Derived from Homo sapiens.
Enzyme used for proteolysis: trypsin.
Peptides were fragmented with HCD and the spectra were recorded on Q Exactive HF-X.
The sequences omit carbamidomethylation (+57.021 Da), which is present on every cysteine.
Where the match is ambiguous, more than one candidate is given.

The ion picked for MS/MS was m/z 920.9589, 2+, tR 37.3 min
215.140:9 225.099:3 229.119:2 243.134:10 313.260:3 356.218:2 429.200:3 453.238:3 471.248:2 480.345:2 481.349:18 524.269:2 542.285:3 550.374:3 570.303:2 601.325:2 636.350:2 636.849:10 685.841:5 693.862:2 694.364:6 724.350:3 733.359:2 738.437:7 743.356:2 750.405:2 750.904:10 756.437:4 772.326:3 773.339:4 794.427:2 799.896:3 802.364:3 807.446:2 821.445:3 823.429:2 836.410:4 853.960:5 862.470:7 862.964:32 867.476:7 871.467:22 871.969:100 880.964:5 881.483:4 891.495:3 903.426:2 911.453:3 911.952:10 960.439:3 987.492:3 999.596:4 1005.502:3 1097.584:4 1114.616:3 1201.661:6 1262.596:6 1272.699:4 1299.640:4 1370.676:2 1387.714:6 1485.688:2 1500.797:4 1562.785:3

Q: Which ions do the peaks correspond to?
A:
  313.260 y2 +K(+4)R(+6)
  481.349 y4 +PA
  836.410 y7 +GMS(ph)
  1097.584 y9 +K(+4)E
  1299.640 y11 +SD
  1370.676 y12 +A
  685.841 y12(2+)
  1485.688 y13 +D
  743.356 y13(2+)
  799.896 y14(2+) +I
  243.134 b2 +EI
  356.218 b3 +I
  471.248 b4 +D
  542.285 b5 +A
  1005.502 b9
  550.374 y5-H3PO4
  738.437 y7-H3PO4
  867.476 y8-H3PO4
  999.596 y9-H3PO4
  1114.616 y10-H3PO4
  1201.661 y11-H3PO4
  601.325 y11-H3PO4(2+)
  1272.699 y12-H3PO4
  636.849 y12-H3PO4(2+)
  1387.714 y13-H3PO4
  694.364 y13-H3PO4(2+)
  1500.797 y14-H3PO4
  750.904 y14-H3PO4(2+)
  807.446 y15-H3PO4(2+)
  453.238 b4-H2O
  524.269 b5-H2O
  987.492 b9-H2O
  1262.596 b12-H3PO4
  1562.785 b15-H3PO4
  215.140 a2
  871.969 prec-H3PO4(2+)
  911.952 prec-H2O(2+)
  229.119 internal ID

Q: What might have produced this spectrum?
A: EIIDASDK(+4)EGMS(ph)PAK(+4)R(+6) [confident, 99%]

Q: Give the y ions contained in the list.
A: y2, y4, y7, y9, y11, y12, y13 and y14.